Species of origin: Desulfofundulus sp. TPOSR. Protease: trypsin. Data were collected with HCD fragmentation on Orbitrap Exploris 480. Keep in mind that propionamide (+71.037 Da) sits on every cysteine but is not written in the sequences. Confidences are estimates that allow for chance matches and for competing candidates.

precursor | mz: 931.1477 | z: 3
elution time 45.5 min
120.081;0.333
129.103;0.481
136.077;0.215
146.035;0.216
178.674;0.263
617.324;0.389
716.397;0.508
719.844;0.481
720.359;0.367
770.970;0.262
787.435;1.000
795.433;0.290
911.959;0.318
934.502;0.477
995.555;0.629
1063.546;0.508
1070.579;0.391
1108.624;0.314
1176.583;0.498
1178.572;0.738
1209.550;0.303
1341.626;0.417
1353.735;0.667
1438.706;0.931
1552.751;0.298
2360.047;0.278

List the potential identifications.
GKINPEGVSLIMNPYDEFAVEEALR
Assignment confidence: 0.90
Other contenders: nothing close

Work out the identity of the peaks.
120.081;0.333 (F immonium)
129.103;0.481 (?)
136.077;0.215 (Y immonium)
146.035;0.216 (?)
178.674;0.263 (?)
617.324;0.389 (y5)
716.397;0.508 (y6)
719.844;0.481 (y12^2)
720.359;0.367 (?)
770.970;0.262 (?)
787.435;1.000 (y7)
795.433;0.290 (b8)
911.959;0.318 (?)
934.502;0.477 (y8)
995.555;0.629 (b10)
1063.546;0.508 (y9)
1070.579;0.391 (?)
1108.624;0.314 (b11)
1176.583;0.498 (?)
1178.572;0.738 (y10)
1209.550;0.303 (?)
1341.626;0.417 (y11)
1353.735;0.667 (b13)
1438.706;0.931 (y12)
1552.751;0.298 (y13)
2360.047;0.278 (?)

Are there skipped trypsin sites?
Yes, 1: after K2.

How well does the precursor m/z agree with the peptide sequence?
The calculated m/z comes out at 931.1372, for an error of +11.3 ppm.